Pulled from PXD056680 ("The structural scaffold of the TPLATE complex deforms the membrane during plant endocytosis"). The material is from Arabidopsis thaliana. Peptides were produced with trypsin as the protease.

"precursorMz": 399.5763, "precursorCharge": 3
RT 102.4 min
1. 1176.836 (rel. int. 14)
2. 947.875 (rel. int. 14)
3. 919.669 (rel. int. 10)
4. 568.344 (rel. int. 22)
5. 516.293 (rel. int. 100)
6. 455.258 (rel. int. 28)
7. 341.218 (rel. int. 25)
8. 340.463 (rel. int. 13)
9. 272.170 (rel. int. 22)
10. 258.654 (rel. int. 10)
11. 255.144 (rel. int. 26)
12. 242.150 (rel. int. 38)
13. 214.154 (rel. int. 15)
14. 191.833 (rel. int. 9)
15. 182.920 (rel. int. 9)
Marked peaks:
mz,ion
272.170,y(2) +PR
516.293,y(4) +PF
258.654,y(4)^2+
242.150,b(2) +[Carbamidomethyl]-LA
341.218,b(3) +V
455.258,b(4) +N
568.344,b(5) +L
255.144,y(2)-NH3
214.154,a(2)
Leading candidate: [Carbamidomethyl]-LAVNLIPFPR
Posterior probability: 0.70
Close rivals: something unlisted - 0.30